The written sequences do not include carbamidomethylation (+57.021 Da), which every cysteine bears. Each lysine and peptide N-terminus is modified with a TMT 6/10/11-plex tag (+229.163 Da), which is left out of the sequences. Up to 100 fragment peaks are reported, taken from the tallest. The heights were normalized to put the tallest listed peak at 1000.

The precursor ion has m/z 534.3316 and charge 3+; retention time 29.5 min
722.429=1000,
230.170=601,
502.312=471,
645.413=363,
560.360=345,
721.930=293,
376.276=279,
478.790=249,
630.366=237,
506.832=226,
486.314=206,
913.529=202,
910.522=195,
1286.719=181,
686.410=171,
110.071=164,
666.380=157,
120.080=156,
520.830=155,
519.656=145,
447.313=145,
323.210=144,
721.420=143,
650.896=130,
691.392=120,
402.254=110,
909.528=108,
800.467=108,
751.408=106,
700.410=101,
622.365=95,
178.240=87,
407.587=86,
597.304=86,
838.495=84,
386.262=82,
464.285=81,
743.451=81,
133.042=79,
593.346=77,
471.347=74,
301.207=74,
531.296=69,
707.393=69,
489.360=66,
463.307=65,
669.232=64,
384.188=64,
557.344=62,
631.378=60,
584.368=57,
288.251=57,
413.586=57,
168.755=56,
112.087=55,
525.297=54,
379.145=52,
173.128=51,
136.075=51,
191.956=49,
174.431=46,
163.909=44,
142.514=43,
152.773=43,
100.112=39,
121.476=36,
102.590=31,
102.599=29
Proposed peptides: {"AVTELGRPTAK": 0.98}
Mods: only the fixed ones
Chemical formula: C65[13C]8H127N17[15N]2O20
Bonds covered: 7 of 10
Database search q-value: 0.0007
Order not fixed by the main ion series: V2-E4, P8-T9
Assignments: 112.087 -> imm. R-NH3 | 230.170 -> whole tag | 301.207 -> b1 | 323.210 -> y4++ | 376.276 -> y1 | 447.313 -> y2 | 478.790 -> b7++ | 486.314 -> y7++ | 630.366 -> b4 | 645.413 -> y4 | 650.896 -> y10++ | 743.451 -> b5 | 800.467 -> b6

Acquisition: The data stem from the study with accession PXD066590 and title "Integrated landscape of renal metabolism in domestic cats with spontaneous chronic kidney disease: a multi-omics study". This one is from Felis catus. Sample conditions: material: kidney medulla. Digestion was done with trypsin. Spectra were acquired on Orbitrap Fusion Lumos.